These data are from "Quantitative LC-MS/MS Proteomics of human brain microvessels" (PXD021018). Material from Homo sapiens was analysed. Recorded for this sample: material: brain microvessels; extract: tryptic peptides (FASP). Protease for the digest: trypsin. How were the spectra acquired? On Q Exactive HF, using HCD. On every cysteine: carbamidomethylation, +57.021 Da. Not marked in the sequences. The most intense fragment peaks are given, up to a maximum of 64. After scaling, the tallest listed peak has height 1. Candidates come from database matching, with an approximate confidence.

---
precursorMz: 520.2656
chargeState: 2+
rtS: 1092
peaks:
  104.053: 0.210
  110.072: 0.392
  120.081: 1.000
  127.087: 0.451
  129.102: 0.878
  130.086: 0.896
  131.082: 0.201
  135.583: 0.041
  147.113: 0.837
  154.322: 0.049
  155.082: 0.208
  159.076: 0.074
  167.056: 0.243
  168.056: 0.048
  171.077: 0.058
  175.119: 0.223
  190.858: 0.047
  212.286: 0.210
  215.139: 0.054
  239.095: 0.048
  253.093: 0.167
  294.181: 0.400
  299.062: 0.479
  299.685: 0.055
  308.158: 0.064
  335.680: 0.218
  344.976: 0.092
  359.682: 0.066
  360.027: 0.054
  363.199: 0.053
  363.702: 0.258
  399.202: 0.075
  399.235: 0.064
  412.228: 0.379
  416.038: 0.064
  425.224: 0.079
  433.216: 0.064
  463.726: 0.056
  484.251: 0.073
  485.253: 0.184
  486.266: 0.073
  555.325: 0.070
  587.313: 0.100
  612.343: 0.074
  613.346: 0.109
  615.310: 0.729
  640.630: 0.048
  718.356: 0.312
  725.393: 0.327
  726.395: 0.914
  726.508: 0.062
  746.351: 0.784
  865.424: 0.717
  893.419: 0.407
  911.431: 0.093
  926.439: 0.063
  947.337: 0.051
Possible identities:
- IERSEMFK (0.99)
Modifications: none
Calculated mass: 1038.5168 Da
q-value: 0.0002
Precursor neutral mass: 1038.517 Da
Specificity: one end was not made by the enzyme
Order not shown by the fragments: none
Peak identities:
F immonium 120.081
y1-NH3 130.086
y1-H2O 129.102
y1 147.113
b6 746.351
b5 615.310
a7 865.424
b7 893.419
y2 294.181
a6 718.356
M immonium 104.053
a5 587.313
y3 425.224
y6^2+ 399.202
b4 486.266
b5^2+ 308.158
b3 399.235
y7 926.439
y7^2+ 463.726
a2 215.139